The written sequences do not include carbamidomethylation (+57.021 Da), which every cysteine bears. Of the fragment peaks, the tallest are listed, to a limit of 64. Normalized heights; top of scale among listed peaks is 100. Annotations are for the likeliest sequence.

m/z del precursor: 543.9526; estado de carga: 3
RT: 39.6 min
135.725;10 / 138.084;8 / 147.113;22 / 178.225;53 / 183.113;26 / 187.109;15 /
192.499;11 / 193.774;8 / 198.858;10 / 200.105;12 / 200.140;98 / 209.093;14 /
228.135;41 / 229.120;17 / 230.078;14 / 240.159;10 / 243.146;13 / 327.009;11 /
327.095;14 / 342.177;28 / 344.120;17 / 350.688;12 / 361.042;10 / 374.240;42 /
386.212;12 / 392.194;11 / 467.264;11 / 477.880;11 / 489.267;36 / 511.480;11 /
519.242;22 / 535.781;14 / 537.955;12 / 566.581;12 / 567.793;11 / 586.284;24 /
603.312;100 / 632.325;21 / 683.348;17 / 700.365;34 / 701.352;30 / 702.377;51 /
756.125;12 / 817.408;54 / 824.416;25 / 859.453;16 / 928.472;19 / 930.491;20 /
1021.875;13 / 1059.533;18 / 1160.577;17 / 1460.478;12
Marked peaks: 147.113 -> y_1; 374.240 -> y_3; 489.267 -> y_4; 603.312 -> y_5; 702.377 -> y_6; 817.408 -> y_7; 930.491 -> y_8; 1059.533 -> y_9; 1160.577 -> y_10; 228.135 -> b_2; 342.177 -> b_3; 700.365 -> b_6; 350.688 -> b_6²⁺; 928.472 -> b_8; 586.284 -> y_5-NH3; 200.140 -> a_2; 537.955 -> parent-H2O³⁺; 229.120 -> internal-ID; 230.078 -> internal-NN(deam); 243.146 -> internal-NK; 344.120 -> internal-NN(deam)N
Peptide call: NLNKTEIDVNN(deam)NIK
Probability: 90%
Alternative assignments: NLNKTEIDVNNN(deam)IK, probability 5%
Modified residues: deamidation on N11 | Elemental formula: C68H116N20O26 | Calculated mass: 1628.8370 Da | Share of listed intensity explained: 59% | Bonds covered: 11 of 13 | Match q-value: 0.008 | Species: Plasmodium berghei | Measured neutral mass: 1628.836 Da

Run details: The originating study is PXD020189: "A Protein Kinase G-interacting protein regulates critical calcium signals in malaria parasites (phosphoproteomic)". Sample origin: Plasmodium berghei ANKA. The sample: strain: ANKA. The peptides come from proteins digested with trypsin. Instrument = Orbitrap Fusion Lumos.